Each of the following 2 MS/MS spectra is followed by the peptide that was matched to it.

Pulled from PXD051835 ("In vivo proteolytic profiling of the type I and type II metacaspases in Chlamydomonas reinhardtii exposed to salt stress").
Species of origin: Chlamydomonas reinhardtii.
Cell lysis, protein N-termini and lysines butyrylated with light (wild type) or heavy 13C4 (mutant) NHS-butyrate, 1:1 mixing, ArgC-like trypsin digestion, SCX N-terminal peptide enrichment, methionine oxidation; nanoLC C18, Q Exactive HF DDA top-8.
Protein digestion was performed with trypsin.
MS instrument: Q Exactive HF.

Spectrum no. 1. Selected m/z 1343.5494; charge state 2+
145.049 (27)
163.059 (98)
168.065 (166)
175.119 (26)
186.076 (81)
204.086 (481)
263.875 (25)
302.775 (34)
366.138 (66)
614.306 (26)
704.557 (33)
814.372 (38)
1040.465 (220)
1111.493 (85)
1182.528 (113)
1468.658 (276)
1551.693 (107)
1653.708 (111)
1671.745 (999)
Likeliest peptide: N[Glycan:HexNAc2Hex5]ATAAPEFFSEER with an M+1 precursor, 90%
PTMs: an N-glycan of composition HexNAc2Hex5 on N1
Explained intensity: 85%
From protein: Peptidase M28 domain-containing protein (CHLRE_02g108100v5, A0A2K3E2Q6)
Identified fragments: 168.065 is HexNAc-2H2O oxonium | 175.119 is y1 | 186.076 is HexNAc-H2O oxonium | 204.086 is HexNAc oxonium | 366.138 is HexHexNAc oxonium | 814.372 is y6 | 1040.465 is y8 | 1111.493 is y9 | 1182.528 is y10 | 1468.658 is Y0 | 1671.745 is Y1

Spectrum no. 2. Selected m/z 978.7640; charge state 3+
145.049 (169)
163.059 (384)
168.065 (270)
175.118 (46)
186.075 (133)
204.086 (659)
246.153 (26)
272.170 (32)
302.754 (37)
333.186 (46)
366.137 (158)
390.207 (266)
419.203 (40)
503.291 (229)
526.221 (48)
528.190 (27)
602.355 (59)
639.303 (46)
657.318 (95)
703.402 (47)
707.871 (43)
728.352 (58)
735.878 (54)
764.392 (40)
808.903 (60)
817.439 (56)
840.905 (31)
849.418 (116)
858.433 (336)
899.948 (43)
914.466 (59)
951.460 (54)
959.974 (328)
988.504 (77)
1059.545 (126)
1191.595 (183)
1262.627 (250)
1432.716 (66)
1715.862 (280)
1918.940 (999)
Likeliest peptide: TSGGPSGIAGN[Glycan:HexNAc2Hex5]NTVIGSAR with an M+2 precursor, 90%
PTMs: an N-glycan of composition HexNAc2Hex5 on N11
Explained intensity: 75%
From protein: Fibrocystin-L (CHLRE_07g340450v5, A0A2K3DKH4)
Identified fragments: 168.065 is HexNAc-2H2O oxonium | 175.118 is y1 | 186.075 is HexNAc-H2O oxonium | 204.086 is HexNAc oxonium | 246.153 is y2 | 333.186 is y3 | 366.137 is HexHexNAc oxonium | 390.207 is y4 | 503.291 is y5 | 526.221 is b7-18 | 528.190 is Hex2HexNAc oxonium | 602.355 is y6 | 639.303 is b8-18 | 657.318 is b8 | 703.402 is y7 | 728.352 is b9 | 735.878 is y16^2 | 764.392 is y17^2 | 817.439 is y8 | 858.433 is Y0^2 | 914.466 is y9-17 | 959.974 is Y1^2 | 988.504 is y10 | 1059.545 is y11 | 1715.862 is Y0 | 1918.940 is Y1